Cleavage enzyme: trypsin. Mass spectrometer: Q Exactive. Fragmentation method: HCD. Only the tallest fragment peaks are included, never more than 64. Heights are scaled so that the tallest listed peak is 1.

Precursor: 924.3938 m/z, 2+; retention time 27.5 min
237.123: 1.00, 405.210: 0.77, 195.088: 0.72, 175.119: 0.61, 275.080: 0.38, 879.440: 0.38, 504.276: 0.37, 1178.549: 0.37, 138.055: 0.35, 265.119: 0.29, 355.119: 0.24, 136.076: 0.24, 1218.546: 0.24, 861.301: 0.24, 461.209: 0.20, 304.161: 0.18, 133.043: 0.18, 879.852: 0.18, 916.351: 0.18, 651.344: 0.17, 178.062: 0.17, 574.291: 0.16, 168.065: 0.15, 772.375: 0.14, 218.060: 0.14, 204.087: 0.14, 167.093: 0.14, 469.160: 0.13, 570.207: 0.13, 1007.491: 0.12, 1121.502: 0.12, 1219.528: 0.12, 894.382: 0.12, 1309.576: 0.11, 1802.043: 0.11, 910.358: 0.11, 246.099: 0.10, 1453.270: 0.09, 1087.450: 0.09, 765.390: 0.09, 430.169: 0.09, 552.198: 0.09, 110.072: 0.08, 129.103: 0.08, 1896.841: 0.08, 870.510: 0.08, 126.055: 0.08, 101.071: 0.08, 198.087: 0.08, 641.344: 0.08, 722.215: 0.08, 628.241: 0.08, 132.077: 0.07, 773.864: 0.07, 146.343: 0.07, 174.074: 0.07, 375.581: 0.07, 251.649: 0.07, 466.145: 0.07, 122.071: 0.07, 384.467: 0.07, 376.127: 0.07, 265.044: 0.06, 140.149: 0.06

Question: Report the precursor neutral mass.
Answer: The value is 1846.773 Da, the product of (m/z − 1.00728) and 2.

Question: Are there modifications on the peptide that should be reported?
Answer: Yes, the peptide has carbamidomethylation on C5.

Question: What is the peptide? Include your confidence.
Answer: TYGGC[Carbamidomethyl]MGNQNNFVTER
Certainty: 99%
Alternatives: none in contention

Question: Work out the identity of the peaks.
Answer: 101.071: imm. Q; 133.043: imm. C(cam); 136.076: imm. Y; 175.119: y1; 218.060: internal GC[Carbamidomethyl]; 237.123: a2; 265.119: b2; 275.080: internal GGC[Carbamidomethyl]; 304.161: y2; 405.210: y3; 504.276: y4; 651.344: y5; 765.390: y6; 879.440: y7; 1007.491: y8; 1178.549: y10; 1309.576: y11

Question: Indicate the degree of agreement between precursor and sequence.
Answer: The error is +0.2 ppm relative to the theoretical m/z of 924.3936.

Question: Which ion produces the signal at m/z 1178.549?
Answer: The ion at m/z 1178.549 is y10, corresponding to the last 10 residues (GNQNNFVTER), charge 1+.